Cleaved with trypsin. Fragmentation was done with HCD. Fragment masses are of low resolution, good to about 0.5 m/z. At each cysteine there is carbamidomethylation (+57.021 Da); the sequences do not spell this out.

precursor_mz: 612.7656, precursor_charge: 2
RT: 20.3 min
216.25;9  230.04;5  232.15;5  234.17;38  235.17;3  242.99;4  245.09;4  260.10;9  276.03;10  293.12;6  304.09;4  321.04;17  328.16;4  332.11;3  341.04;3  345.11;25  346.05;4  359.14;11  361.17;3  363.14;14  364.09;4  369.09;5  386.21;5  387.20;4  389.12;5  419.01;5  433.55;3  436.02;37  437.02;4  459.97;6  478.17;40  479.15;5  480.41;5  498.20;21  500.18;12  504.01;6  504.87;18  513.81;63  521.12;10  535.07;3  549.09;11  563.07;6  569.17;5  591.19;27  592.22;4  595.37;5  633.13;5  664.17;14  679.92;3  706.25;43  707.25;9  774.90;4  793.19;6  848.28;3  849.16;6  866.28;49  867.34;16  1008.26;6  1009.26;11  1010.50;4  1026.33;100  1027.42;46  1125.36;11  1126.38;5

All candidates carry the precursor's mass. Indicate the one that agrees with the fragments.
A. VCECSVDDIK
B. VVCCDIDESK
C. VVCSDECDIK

B = VVCCDIDESK. Match counts for b and y ions: 6 for A, 12 for B and 10 for C.

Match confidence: 99%
Labelled peaks:
mz,ion
234.17,y2
341.04,b3-18
345.11,y3-18
359.14,b3
363.14,y3
364.09,y3 isotope
478.17,y4
479.15,y4 isotope
504.87,y8-18(2+)
513.81,y8(2+)
591.19,y5
592.22,y5 isotope
706.25,y6
707.25,y6 isotope
848.28,y7-18
866.28,y7
867.34,y7 isotope
1008.26,y8-18
1009.26,y8-17
1026.33,y8
1027.42,y8 isotope
1125.36,y9
1126.38,y9 isotope